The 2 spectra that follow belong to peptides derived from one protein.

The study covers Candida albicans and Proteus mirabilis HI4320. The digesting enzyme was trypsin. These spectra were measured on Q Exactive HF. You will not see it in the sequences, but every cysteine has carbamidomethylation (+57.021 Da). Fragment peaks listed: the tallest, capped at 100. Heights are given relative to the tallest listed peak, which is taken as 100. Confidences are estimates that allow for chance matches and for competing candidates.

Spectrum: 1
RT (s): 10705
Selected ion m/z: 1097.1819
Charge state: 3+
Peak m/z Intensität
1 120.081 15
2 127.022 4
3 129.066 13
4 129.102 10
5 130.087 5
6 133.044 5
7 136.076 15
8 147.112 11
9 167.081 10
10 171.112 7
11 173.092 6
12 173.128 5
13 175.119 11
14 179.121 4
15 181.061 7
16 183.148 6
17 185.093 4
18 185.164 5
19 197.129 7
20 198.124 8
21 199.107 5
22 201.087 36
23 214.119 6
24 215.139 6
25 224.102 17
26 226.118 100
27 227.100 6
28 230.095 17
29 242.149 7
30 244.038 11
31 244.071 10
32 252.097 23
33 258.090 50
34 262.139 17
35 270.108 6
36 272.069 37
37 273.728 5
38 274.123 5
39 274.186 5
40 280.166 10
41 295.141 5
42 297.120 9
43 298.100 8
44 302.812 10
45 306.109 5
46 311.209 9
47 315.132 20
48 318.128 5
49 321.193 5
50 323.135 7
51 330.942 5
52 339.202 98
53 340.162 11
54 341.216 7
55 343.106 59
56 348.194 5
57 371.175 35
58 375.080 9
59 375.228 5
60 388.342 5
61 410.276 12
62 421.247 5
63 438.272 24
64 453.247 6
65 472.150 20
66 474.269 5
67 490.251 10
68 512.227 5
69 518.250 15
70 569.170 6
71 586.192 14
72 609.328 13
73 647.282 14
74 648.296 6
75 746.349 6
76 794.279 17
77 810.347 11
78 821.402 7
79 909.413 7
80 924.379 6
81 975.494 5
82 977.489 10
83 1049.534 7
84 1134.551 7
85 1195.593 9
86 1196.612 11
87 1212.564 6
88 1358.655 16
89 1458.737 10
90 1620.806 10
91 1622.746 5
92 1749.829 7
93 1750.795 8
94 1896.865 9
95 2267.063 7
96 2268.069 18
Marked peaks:
120.081  F immonium
129.102  y1-H2O
130.087  y1-NH3
133.044  C(cam) immonium
136.076  Y immonium
147.112  y1
244.071  a2
262.139  y2
272.069  b2
297.120  int(AEN-H2O)
315.132  int(AEN)
339.202  int(PQL)
340.162  int(NPQ)
341.216  int(QLV)
343.106  b3
371.175  int(PCL)
375.228  y3
438.272  int(PQLV)
453.247  int(NPQL)
472.150  b4
569.170  b5-NH3
586.192  b5
609.328  y5
647.282  int(PCLFE)
794.279  b7-NH3
810.347  int(PCLFEY)
821.402  y7
924.379  b8
977.489  y8
1195.593  y10
1358.655  y11
1620.806  y13
1749.829  y14
2267.063  y18
2268.069  y18 M+1
Top hit: (-17.03)-QCAENPQLVPCLFEYVYFARPDSFIDK [0.99]

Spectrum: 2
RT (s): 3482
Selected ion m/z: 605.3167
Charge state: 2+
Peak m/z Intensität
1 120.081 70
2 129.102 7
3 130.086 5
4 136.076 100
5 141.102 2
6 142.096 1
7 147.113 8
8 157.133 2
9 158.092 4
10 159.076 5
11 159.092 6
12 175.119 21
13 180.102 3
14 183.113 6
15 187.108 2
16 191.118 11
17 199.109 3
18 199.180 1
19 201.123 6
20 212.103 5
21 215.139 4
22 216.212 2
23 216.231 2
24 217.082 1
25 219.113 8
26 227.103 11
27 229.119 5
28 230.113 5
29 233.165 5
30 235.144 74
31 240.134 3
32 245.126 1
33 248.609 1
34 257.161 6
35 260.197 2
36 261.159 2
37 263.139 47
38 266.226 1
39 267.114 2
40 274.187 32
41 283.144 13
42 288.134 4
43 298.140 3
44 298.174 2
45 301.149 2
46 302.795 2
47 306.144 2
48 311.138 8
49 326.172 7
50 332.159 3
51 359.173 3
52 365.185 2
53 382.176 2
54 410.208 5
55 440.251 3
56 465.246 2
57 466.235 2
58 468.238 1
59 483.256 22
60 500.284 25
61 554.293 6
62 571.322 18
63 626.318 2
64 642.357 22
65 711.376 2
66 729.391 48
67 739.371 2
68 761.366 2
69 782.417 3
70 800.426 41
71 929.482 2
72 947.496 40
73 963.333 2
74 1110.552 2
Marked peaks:
120.081  F immonium
136.076  Y immonium
158.092  y1-NH3
159.076  int(AS)
175.119  y1
191.118  int(FA-CO)
199.109  int(PE-CO)
201.123  int(EV-CO)
212.103  int(ASA-H2O)
219.113  int(FA)
227.103  int(PE)
229.119  int(EV)
230.113  int(ASA)
235.144  a2
240.134  int(AAP)
245.126  b2-H2O
257.161  y2-NH3
263.139  b2
274.187  y2
283.144  int(YF-CO)
288.134  int(FAS-H2O)
298.140  int(APE)
301.149  int(ASAA)
306.144  int(FAS)
311.138  int(YF)
326.172  int(PEV)
382.176  int(YFA)
410.208  b3
465.246  y9-H2O^2+
483.256  y4-NH3
500.284  y4
554.293  y5-NH3
571.322  y5
642.357  y6
711.376  y7-H2O
729.391  y7
782.417  y8-H2O
800.426  y8
929.482  y9-H2O
947.496  y9
1110.552  y10
Top hit: VYFASAAPEVR [0.99]

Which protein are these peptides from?
Amidophosphoribosyltransferase (purF, B4EZF1, Proteus mirabilis).

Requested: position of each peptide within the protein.
QCAENPQLVPCLFEYVYFARPDSFIDK (243-269), VYFASAAPEVR (391-401).

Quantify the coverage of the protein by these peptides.
38 of 505 residues, which is 8%.